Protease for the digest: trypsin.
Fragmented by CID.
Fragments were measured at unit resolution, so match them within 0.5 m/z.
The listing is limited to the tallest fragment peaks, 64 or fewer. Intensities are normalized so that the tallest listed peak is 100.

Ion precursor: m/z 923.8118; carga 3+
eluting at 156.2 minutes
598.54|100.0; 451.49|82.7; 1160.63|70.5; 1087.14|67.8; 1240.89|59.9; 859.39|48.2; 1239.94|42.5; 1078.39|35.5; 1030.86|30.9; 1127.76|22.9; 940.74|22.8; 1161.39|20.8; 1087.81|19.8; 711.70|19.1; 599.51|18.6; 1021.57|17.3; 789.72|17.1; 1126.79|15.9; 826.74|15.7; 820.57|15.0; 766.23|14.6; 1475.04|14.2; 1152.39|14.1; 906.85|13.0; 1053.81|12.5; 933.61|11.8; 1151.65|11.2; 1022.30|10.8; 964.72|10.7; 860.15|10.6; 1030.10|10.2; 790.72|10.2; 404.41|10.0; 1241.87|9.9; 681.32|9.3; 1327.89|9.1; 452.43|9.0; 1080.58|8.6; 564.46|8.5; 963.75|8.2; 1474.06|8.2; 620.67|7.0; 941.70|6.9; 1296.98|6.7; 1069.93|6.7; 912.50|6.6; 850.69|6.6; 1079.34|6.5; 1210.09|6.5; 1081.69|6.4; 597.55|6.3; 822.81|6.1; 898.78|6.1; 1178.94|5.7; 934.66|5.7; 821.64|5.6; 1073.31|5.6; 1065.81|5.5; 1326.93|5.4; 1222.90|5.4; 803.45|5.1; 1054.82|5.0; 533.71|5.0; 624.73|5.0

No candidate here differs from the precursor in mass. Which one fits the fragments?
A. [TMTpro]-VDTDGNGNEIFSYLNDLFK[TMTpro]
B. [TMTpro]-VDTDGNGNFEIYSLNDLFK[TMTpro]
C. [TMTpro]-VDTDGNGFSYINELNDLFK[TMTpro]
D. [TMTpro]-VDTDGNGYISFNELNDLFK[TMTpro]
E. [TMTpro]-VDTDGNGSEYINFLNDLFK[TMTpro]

Option D.

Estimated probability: 0.99
What each peak is: 451.49 y1+ +K[TMTpro], 598.54 y2+ +F, 711.70 y3+ +L, 826.74 y4+ +D, 940.74 y5+ +N, 1053.81 y6+ +L, 1296.98 y8+ +NE, 766.23 y10++ +SF, 822.81 y11++ +I, 404.41 b1+ +[TMTpro]-V, 1126.79 b8+, 1239.94 b9+ +I, 1326.93 b10+ +S, 1474.06 b11+ +F, 859.39 b13++ +NE, 1030.10 b16++ +LND, 906.85 b14-H2O++ or b6+, 963.75 b7+ or b15-H2O++, 452.43 y1+ isotope, 599.51 y2+ isotope, 941.70 y5+ isotope, 1054.82 y6+ isotope